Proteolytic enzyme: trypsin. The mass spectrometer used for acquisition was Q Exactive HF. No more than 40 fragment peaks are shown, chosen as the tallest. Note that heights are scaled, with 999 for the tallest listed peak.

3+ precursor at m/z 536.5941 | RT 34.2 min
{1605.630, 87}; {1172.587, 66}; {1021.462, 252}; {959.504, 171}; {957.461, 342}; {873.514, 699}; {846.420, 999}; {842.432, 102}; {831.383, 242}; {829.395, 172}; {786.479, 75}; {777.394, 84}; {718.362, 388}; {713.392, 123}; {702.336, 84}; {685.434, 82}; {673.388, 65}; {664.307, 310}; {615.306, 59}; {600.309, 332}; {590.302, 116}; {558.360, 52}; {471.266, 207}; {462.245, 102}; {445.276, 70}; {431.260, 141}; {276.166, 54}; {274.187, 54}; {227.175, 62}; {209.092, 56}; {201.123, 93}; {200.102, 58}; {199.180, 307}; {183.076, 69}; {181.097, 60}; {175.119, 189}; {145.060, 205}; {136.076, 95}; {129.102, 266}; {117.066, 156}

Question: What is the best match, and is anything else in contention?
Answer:
* SGGGLSKDEIENM[+15.9949]VR (0.99)

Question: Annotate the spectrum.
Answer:
957.46	y8-CH4SO
600.31	y5-CH4SO
664.31	y5
1021.46	y8
831.38	b9
471.27	y4-CH4SO
145.06	b2
175.12	y1
117.07	a2
713.39	y6-CH4SO
842.43	y7-CH4SO
702.34	b8
777.39	y6
1172.59	y10-CH4SO
274.19	y2
Probably co-isolated: IIQQQWTR/2 at m/z 536.80, with b2 227.18, y2 276.17, y3 462.25, y4 590.30, y5 718.36, y6 846.42, y7 959.50